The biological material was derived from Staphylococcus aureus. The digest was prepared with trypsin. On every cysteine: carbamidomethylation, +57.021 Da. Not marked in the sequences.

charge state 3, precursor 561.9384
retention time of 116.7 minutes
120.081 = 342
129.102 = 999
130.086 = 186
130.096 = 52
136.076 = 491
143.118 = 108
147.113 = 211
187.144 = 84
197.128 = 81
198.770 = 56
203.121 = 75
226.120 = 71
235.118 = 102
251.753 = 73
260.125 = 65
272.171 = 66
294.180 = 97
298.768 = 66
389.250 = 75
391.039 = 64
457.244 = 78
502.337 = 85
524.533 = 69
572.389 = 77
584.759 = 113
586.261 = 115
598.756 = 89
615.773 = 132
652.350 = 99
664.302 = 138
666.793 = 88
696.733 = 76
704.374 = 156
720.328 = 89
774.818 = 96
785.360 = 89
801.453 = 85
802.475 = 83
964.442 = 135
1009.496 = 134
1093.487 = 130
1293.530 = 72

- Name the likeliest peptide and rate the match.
  #1 VKEPHESEYQYFK	firm, 99%

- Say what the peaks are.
  129.102 → y1-18
136.076 → Y immonium
120.081 → F immonium
147.113 → y1
130.086 → y1-17
664.302 → y10^2+
964.442 → y7
615.773 → y9^2+
1093.487 → y8
294.180 → y2
457.244 → y3

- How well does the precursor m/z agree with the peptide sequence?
  The calculated m/z comes out at 561.9386, for an error of -0.4 ppm.